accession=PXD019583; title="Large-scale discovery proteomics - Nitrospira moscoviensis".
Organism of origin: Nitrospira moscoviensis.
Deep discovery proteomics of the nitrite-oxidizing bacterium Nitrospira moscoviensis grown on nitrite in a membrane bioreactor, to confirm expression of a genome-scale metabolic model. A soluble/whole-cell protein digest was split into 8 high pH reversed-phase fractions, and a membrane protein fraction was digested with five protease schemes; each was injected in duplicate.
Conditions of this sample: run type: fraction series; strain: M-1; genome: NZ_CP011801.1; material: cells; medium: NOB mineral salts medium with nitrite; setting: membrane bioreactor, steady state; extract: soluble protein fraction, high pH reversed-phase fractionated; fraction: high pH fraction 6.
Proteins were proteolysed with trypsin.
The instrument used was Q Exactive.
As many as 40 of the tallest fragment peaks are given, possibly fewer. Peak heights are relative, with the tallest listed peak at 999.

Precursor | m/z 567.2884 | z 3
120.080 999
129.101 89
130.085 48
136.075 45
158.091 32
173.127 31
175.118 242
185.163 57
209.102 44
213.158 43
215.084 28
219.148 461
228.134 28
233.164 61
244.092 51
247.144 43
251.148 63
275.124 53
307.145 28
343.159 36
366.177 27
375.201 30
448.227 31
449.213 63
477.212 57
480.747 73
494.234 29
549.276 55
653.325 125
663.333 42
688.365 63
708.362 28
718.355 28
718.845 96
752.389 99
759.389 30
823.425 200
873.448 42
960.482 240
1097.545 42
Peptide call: FVQDLHHAVSLYDR
ID confidence: 99%
Lower-ranked matches: none close
Mods: none
Calculated mass: 1698.8478 Da
Error: -2.6 ppm
Intensity explained: 82%
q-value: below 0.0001
From protein: Uncharacterized protein (NITMOv2_1644, A0A088NA15)
Taxon: Nitrospira moscoviensis
Observed mass: 1698.843 Da
Ions assigned: [(120.080, "imm(F)"), (136.075, "imm(Y)"), (158.091, "y1-NH3+"), (175.118, "y1+"), (209.102, "HA internal"), (219.148, "a2+"), (228.134, "VQ internal"), (244.092, "QD internal"), (247.144, "b2+"), (251.148, "LH internal"), (275.124, "HH internal"), (343.159, "VQD internal"), (366.177, "DLH internal"), (375.201, "b3+"), (480.747, "y8++"), (494.234, "QDLH internal"), (549.276, "y9++"), (653.325, "y5+"), (663.333, "y11++"), (718.355, "y12-H2O++"), (718.845, "y12-NH3++"), (752.389, "y6+"), (823.425, "y7+"), (960.482, "y8+"), (1097.545, "y9+")]